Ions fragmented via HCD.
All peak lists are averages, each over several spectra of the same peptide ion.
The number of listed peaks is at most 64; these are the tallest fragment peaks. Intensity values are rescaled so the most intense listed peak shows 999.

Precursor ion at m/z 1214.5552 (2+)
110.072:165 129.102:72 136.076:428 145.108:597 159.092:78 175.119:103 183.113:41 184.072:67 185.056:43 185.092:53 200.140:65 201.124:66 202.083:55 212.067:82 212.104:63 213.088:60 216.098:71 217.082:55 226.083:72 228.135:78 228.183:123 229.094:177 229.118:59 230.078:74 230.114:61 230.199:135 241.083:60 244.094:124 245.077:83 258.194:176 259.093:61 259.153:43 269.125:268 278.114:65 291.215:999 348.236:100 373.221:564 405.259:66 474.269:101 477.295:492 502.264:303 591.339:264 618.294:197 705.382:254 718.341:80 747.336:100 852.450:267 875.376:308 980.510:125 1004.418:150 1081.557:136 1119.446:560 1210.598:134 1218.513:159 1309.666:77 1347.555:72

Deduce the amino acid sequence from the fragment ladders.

The neutral mass calculated from the precursor m/z 1214.5552 and charge 2+ is 2427.096 Da.

y series read C-terminus first; origin at water plus a proton (19.018):
y1 291.215: +272.197 = K(+144.10)
y2 477.295: +186.080 = W
y3 591.339: +114.044 = N
y4 705.382: +114.043 = N
y5 852.450: +147.068 = F
y6 980.510: +128.060 = Q
y7 1081.557: +101.047 = T
y8 1210.598: +129.041 = E
y9 1309.666: +99.068 = V
Remaining mass between the last y ion and MH+: 1118.44 = a stretch of undetermined residues

b-ion series, N-terminus onward, starting at 1.007 (a proton):
b1 258.194: +257.187 = L/I with the terminal +144.10
b2 373.221: +115.027 = D
b3 502.264: +129.043 = E
b 875.376: +373.112 = a stretch of undetermined residues
b 1004.418: +129.042 = E
b 1119.446: +115.028 = D
b 1218.513: +99.067 = V
b 1347.555: +129.042 = E

That gives [iTRAQ4plex]-LDE<373.112>EDVETQFNNWK[iTRAQ4plex]; these steps do not settle the rest. Read L as L or I.

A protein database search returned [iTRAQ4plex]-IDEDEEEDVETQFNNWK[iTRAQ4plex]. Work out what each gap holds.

373.112 Da is DEE, whose residues add up to 373.112.
Its calculated mass is 2427.096 Da, and the precursor gives 2427.096.

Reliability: 99%
Peak labels: cleaved tag = 145.108; immonium W = 159.092; internal VE-CO = 201.124; internal TQ-H2O = 212.104; internal DE-CO = 217.082; internal NN = 229.094; internal VE = 229.118; internal TQ = 230.114; a1 = 230.199; internal EE-H2O = 241.083; internal DE = 245.077; b1 = 258.194; internal EE = 259.093; y1 = 291.215; b2 = 373.221; a3 = 474.269; y2 = 477.295; b3 = 502.264; y3 = 591.339; y4 = 705.382; y5 = 852.450; b6 = 875.376; y6 = 980.510; b7 = 1004.418; y7 = 1081.557; b8 = 1119.446; y8 = 1210.598; b9 = 1218.513; y9 = 1309.666; b10 = 1347.555